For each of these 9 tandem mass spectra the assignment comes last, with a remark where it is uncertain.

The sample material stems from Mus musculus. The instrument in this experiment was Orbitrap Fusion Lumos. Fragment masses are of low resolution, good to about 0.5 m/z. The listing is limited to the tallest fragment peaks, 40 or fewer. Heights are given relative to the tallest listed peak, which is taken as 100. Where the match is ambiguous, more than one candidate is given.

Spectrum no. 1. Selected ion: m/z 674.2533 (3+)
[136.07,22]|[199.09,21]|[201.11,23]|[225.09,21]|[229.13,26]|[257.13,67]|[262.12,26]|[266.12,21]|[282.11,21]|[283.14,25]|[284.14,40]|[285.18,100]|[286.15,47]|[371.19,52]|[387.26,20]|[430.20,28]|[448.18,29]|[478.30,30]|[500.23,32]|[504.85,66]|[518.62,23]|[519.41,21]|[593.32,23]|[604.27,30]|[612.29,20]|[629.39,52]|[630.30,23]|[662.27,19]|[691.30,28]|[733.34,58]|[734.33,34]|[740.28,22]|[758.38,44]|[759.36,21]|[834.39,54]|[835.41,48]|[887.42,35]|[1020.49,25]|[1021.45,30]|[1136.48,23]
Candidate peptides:
1. HFYSSSES[Phospho]EEEEESHK, probability 45%
2. HFYS[Phospho]SSESEEEEESHK, probability 25%
3. HFYSSS[Phospho]ESEEEEESHK, probability 20%
4. HFYSS[Phospho]SESEEEEESHK, probability 10%
Too few site-determining ions to place the modification firmly.
Precursor neutral mass: 2019.738 Da
Peak annotations (best match): 136.07: imm Y; 225.09: b_3 2+; 257.13: a_2; 266.12: y_2-H2O; 284.14: y_2; 285.18: b_2; 371.19: y_3; 430.20: b_3-H2O; 448.18: b_3; 500.23: y_4; 518.62: b_9-H3PO4 2+; 604.27: b_5-H2O; 612.29: y_5-NH3; 629.39: y_5; 630.30: y_5 iso1; 691.30: b_6-H2O or y_11-H2O 2+; 740.28: y_6-H2O; 758.38: y_6; 759.36: y_6 iso1; 887.42: y_7

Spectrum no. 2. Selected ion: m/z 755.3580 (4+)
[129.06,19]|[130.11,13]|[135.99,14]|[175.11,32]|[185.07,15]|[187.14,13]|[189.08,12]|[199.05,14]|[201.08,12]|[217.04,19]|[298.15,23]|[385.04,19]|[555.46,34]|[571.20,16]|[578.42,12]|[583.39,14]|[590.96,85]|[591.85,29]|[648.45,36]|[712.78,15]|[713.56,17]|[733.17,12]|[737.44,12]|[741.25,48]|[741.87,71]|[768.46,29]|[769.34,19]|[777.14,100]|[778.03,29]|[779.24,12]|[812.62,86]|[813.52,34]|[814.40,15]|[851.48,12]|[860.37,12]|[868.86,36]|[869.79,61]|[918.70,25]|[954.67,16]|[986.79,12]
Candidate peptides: unidentified
Precursor neutral mass: 3017.403 Da

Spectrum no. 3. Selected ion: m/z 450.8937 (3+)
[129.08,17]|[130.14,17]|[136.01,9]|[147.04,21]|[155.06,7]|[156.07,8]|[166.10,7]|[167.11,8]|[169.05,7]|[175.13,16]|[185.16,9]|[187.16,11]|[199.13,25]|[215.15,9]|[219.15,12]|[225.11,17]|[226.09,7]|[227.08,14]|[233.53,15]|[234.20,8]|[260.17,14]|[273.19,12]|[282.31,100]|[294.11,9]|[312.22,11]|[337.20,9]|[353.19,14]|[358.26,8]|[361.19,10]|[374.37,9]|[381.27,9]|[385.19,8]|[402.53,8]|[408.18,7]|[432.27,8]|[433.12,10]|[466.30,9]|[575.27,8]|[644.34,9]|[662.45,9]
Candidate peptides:
1. HSSIS[Phospho]PSTLTLK, probability 90%
Precursor error: +0.1 ppm | Precursor neutral mass: 1349.659 Da
Peak annotations: 129.08: y_1-H2O; 147.04: y_1; 225.11: b_2; 260.17: y_2; 294.11: b_3-H2O; 312.22: b_3; 361.19: y_3; 408.18: b_4-NH3; 575.27: y_5; 662.45: y_6

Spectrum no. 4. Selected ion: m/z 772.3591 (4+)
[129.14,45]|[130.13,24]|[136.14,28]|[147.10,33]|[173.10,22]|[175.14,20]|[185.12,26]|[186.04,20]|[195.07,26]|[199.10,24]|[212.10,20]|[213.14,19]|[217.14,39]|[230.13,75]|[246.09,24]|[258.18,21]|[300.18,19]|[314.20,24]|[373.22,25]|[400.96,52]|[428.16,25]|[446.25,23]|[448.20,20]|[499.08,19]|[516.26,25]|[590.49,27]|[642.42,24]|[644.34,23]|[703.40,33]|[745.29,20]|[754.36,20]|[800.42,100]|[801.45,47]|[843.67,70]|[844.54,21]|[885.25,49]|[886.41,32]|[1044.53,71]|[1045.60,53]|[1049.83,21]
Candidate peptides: unknown
Precursor neutral mass: 3085.407 Da

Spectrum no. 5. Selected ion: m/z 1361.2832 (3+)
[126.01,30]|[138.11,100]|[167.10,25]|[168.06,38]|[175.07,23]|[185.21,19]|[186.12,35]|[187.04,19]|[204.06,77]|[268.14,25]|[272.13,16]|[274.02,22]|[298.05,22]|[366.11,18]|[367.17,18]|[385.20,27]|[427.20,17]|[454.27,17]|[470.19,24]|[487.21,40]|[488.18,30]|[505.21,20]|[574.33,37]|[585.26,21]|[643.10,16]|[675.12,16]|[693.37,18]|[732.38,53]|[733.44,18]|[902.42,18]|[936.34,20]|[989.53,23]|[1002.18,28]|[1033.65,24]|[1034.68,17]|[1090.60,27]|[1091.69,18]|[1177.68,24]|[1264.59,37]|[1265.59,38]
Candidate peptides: no reliable match
Precursor neutral mass: 4080.828 Da

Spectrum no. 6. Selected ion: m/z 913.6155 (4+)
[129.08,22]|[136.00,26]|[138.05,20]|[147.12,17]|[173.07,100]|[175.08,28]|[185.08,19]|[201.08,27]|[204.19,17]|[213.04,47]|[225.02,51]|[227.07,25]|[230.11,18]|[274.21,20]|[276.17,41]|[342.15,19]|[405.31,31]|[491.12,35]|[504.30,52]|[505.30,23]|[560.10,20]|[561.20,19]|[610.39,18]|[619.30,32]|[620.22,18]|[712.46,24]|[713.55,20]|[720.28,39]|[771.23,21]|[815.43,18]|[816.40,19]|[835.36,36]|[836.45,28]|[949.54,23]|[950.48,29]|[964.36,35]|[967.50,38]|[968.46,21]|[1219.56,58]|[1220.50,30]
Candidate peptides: no reliable match
Precursor neutral mass: 3650.433 Da

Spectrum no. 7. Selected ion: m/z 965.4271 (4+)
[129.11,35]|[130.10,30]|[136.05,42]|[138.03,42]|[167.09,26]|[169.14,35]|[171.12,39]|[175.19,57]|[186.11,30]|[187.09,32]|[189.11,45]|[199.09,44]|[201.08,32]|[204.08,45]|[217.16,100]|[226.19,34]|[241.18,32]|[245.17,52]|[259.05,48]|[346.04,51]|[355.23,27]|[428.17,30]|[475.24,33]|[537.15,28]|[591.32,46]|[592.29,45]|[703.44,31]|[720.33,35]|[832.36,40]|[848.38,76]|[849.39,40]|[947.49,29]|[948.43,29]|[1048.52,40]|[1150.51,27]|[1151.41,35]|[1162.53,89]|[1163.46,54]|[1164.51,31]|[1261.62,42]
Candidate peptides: no confident match
Precursor neutral mass: 3857.679 Da

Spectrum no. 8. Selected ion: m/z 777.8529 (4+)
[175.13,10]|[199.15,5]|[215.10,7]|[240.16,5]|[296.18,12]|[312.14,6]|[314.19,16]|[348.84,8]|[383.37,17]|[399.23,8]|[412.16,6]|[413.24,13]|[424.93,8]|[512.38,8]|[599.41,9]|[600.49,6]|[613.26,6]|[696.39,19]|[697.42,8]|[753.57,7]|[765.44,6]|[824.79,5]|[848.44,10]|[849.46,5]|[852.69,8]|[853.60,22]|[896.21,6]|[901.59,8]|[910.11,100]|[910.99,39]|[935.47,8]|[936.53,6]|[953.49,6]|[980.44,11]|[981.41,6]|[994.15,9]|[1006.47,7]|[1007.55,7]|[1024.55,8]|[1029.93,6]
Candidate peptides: no peptide assigned
Precursor neutral mass: 3107.382 Da

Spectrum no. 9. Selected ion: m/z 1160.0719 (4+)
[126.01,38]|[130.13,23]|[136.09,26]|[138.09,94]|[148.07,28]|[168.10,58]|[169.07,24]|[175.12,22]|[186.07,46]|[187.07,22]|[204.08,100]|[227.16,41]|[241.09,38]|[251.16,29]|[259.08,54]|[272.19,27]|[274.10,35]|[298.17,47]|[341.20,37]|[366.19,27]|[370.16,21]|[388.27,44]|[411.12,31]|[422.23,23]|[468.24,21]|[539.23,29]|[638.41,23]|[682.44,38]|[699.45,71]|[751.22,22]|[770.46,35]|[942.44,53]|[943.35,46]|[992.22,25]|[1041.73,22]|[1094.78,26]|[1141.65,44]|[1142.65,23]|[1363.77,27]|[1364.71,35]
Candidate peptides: none found
Precursor neutral mass: 4636.258 Da